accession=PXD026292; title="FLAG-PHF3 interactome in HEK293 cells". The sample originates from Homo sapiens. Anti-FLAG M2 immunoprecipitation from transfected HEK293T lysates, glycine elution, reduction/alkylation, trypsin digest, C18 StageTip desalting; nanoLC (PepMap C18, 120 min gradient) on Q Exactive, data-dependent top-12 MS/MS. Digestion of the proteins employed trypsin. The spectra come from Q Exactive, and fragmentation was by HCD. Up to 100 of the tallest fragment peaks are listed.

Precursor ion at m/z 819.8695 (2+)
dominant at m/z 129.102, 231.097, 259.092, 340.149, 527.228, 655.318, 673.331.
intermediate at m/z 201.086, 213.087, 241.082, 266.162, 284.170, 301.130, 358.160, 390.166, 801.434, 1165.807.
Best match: EEVC[+45.9877]MSLKPEYHK
Chance of being right: 90%
Could also be: none in contention
Calculated mass: 1637.7252 Da | Matched intensity: 87% | Cleavages seen: 5 of 12 | Species: Homo sapiens | Residues the ladder does not order: C4-L7, P9-Y11, H12-K13
Labelled peaks:
673.33  y5
259.09  b2
231.10  a2
129.10  y1-H2O
655.32  y5-H2O
340.15  b3-H2O
241.08  b2-H2O
801.43  y6
301.13  internal YH
266.16  y2-H2O
284.17  y2
358.16  b3
390.17  internal PEY